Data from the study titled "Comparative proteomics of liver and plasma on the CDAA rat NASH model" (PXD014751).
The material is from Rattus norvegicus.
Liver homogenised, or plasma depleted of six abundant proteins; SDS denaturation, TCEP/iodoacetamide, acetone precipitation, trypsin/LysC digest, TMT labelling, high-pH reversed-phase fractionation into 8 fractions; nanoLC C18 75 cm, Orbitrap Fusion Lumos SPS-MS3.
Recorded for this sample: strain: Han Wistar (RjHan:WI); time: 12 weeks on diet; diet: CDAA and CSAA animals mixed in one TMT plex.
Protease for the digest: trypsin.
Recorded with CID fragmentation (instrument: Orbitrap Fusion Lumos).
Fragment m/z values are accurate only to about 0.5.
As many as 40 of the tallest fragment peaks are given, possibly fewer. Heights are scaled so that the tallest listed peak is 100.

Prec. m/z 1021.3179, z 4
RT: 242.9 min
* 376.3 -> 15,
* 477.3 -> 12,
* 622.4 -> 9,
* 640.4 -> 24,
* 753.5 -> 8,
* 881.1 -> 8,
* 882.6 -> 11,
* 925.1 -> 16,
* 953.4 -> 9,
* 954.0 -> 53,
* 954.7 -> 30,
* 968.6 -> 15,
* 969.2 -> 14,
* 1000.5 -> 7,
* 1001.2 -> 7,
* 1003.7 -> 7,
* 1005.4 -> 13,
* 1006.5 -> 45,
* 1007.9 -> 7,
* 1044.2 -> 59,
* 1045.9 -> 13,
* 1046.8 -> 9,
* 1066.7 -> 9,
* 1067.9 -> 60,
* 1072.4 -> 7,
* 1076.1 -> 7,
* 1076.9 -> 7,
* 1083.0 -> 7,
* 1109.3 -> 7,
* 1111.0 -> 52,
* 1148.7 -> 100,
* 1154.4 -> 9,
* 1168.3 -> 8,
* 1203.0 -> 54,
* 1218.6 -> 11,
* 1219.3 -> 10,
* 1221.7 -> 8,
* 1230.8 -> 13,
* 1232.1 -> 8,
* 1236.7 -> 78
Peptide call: (+229.16)-SAPALAC(+57.02)GNAM(+15.99)IFK(+229.16)PSPFTPVSALLLAEIYTK(+229.16) [good]
Monoisotopic mass: 4081.2605 Da
Taxon: Rattus norvegicus
Measured neutral mass: 4081.242 Da
Interpreted peaks: [(376.3, "y(1)+"), (477.3, "y(2)+"), (622.4, "y(3)-H2O+"), (640.4, "y(3)+"), (753.5, "y(4)+"), (882.6, "y(5)+"), (954.0, "b(14)++"), (1045.9, "b(16)++"), (1066.7, "y(7)+"), (1168.3, "b(18)++"), (1218.6, "b(19)++")]